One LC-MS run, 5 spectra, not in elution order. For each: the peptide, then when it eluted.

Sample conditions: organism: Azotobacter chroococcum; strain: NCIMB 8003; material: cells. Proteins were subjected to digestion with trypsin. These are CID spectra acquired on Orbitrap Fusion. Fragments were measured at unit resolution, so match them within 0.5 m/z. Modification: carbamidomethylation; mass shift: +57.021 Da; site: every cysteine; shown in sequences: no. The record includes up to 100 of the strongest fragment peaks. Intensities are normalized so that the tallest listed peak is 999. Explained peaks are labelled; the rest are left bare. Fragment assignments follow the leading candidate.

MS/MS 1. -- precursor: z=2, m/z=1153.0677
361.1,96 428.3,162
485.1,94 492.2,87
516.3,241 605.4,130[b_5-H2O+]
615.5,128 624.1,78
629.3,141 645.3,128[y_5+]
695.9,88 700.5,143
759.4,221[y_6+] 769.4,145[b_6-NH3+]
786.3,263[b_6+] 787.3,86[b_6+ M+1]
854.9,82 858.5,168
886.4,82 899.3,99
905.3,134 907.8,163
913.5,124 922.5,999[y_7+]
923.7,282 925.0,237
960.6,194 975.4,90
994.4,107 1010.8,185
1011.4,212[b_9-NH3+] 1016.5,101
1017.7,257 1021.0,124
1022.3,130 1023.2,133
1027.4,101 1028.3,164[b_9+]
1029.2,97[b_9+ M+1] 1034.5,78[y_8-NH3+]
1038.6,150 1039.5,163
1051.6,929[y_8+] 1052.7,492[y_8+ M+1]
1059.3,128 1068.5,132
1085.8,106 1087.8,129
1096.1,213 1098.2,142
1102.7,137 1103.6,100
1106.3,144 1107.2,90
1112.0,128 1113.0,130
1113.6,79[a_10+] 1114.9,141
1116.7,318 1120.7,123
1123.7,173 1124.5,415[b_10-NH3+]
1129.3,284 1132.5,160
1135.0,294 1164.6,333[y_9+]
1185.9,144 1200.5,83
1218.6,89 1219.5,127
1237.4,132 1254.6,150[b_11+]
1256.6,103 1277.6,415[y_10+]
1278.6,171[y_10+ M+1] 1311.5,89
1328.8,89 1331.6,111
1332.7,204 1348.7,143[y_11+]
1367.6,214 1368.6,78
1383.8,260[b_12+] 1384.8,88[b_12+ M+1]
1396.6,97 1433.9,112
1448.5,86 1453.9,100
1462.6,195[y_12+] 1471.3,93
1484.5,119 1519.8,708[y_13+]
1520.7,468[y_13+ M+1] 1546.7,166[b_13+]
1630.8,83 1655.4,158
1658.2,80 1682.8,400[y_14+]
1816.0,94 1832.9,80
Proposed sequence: SLM(ox)QFYGNALLEYNNQDIR, very strong
Retention time: 71.2 min

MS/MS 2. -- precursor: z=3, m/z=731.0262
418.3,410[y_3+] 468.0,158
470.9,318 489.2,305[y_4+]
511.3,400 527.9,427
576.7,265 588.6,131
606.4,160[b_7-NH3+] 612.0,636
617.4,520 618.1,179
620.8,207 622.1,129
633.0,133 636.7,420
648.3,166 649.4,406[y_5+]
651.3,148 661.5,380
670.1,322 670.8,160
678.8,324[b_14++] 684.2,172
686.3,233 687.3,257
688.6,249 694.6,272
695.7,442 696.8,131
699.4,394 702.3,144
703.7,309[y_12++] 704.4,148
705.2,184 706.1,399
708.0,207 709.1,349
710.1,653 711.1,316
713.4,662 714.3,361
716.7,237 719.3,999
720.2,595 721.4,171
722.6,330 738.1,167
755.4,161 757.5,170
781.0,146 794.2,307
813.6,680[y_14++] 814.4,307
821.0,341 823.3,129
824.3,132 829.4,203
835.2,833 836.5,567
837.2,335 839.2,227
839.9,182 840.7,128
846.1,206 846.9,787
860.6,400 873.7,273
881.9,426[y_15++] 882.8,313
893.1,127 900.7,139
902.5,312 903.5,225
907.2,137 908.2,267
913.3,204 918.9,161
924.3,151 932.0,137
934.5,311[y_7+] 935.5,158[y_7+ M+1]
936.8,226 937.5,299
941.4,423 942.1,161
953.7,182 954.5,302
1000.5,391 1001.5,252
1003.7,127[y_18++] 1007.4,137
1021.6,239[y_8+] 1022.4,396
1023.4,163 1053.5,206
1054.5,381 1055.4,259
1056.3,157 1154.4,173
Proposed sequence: QGVGSHGYGDLVSVWCAKDR, very strong
Retention time: 52.1 min

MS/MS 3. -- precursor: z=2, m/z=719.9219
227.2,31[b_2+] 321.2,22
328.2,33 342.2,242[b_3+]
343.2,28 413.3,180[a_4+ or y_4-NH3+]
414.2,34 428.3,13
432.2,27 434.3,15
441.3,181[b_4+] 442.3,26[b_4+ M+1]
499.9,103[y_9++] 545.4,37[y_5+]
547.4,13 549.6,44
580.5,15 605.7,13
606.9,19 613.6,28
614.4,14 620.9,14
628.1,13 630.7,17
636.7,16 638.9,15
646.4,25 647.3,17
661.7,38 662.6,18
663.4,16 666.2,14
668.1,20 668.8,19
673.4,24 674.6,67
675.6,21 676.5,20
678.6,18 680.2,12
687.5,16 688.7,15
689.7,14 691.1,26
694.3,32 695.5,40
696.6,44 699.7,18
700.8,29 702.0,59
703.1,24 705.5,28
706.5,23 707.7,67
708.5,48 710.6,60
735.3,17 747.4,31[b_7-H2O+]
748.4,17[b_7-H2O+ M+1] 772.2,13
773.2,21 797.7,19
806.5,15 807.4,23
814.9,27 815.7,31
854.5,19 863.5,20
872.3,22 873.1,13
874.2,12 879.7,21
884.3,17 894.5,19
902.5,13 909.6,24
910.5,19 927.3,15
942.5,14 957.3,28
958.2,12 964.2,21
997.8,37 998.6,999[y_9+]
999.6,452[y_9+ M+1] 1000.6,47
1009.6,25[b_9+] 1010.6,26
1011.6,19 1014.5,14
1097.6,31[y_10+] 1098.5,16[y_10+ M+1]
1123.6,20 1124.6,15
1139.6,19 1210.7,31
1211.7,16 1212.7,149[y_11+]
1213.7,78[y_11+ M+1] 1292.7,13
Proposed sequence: LIDVPQVEDIVAK, very strong
Retention time: 67.6 min

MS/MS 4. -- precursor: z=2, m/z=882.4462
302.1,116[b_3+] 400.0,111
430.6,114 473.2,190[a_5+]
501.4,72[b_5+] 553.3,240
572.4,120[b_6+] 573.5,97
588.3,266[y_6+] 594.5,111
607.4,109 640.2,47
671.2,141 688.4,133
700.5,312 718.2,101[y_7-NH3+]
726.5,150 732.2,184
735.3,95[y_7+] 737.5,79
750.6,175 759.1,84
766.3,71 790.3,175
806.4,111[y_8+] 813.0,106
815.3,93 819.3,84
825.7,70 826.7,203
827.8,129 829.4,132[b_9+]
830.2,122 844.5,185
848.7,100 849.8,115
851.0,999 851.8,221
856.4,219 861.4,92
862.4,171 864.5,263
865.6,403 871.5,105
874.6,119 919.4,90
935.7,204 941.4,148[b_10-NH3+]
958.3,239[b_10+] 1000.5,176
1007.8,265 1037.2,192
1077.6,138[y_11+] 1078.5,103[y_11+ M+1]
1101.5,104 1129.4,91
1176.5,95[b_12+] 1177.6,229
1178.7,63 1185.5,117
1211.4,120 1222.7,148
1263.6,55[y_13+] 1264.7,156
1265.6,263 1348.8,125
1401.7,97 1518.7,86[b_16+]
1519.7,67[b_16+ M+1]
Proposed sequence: TAEKAADAAEAM(ox)GITAAR, very strong
Retention time: 33.1 min

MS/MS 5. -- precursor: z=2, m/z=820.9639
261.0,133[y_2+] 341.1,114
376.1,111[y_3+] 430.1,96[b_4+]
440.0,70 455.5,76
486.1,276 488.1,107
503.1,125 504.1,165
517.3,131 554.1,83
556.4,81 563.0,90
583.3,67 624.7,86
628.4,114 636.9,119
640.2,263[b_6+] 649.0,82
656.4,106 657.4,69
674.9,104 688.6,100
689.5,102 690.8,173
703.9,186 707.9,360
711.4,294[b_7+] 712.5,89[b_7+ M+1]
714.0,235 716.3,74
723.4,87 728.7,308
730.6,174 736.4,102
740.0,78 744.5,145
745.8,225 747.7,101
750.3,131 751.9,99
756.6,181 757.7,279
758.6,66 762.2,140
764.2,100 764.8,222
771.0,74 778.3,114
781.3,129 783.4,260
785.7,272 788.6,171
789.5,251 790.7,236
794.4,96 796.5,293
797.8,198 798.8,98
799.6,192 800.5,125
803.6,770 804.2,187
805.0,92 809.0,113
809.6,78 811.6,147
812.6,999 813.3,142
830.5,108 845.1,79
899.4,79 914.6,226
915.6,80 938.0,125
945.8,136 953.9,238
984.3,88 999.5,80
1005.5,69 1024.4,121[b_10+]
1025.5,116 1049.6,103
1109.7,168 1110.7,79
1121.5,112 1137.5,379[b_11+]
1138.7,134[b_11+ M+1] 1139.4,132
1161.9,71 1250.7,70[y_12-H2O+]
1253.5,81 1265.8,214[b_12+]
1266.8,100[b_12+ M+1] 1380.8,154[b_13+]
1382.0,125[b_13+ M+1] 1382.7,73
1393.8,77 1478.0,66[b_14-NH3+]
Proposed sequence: SERGPIAIEAIKDNK, very strong
Retention time: 34.6 min